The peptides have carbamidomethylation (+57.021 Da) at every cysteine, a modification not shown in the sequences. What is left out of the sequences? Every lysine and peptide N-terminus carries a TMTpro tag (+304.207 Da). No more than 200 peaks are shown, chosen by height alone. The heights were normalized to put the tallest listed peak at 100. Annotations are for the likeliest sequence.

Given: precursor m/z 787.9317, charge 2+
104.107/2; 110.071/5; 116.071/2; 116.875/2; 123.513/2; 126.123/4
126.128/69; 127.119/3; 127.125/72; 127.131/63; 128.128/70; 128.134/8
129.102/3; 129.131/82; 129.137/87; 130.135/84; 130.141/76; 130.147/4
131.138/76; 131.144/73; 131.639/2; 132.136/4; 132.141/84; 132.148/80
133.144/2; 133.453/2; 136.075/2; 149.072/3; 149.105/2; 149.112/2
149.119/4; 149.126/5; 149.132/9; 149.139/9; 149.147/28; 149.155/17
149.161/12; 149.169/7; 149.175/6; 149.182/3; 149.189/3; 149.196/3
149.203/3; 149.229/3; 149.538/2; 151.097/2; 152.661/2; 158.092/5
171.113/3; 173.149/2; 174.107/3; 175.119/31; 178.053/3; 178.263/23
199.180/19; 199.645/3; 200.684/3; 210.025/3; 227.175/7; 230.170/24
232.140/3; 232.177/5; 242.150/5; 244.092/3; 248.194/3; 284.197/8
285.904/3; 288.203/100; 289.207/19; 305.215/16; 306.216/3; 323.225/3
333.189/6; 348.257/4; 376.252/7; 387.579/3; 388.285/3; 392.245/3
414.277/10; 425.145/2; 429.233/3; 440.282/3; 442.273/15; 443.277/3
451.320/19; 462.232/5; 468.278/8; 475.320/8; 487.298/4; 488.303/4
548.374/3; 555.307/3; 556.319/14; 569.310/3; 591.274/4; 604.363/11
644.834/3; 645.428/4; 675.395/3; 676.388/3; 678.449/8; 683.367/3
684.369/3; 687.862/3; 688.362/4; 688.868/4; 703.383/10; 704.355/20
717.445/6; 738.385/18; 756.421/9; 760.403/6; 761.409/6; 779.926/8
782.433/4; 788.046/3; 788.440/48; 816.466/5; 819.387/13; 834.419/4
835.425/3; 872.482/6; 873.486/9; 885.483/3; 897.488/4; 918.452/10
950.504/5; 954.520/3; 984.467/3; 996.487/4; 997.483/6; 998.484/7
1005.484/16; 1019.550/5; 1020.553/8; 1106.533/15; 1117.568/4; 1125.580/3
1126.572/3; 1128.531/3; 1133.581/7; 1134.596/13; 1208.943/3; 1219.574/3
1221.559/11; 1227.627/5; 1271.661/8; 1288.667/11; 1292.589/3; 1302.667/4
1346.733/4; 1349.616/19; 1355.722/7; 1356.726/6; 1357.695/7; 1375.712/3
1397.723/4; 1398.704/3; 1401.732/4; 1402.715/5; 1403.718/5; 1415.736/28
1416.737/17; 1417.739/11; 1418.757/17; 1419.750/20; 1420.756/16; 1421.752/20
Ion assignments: 110.071 -> imm(H), 126.123 -> reporter ion, 126.128 -> reporter ion, 127.119 -> reporter ion, 127.125 -> reporter ion, 127.131 -> reporter ion, 128.128 -> reporter ion, 128.134 -> reporter ion, 129.131 -> reporter ion, 129.137 -> reporter ion, 130.135 -> reporter ion, 130.141 -> reporter ion, 130.147 -> reporter ion, 131.138 -> reporter ion, 131.144 -> reporter ion, 132.136 -> reporter ion, 132.141 -> reporter ion, 132.148 -> reporter ion, 133.144 -> reporter ion, 158.092 -> y1-NH3+, 175.119 -> y1+, 288.203 -> y2+, 289.207 -> y2+ M+1, 305.215 -> tag ion, 306.216 -> tag ion M+1, 414.277 -> a1+, 429.233 -> b5++, 442.273 -> b1+, 443.277 -> b1+ M+1, 556.319 -> b2+, 675.395 -> a3+, 703.383 -> b3+, 760.403 -> b4+, 872.482 -> y8+, 1019.550 -> y9+
Best candidate: HNFGPITTDIR (confidence 98%)
Elemental formula: C64[13C]7H112N18[15N]2O20; Theoretical neutral mass: 1573.8537 Da; Precursor error: -3.1 ppm; Explained intensity: 57%; Cleavages seen: 7 of 10; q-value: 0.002

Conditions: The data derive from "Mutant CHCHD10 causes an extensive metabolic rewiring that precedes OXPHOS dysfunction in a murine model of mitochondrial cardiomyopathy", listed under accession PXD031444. The specimen is from Mus musculus. Conditions of this sample: material: heart. Digestion: trypsin. Data were collected with HCD fragmentation on Orbitrap Fusion Lumos.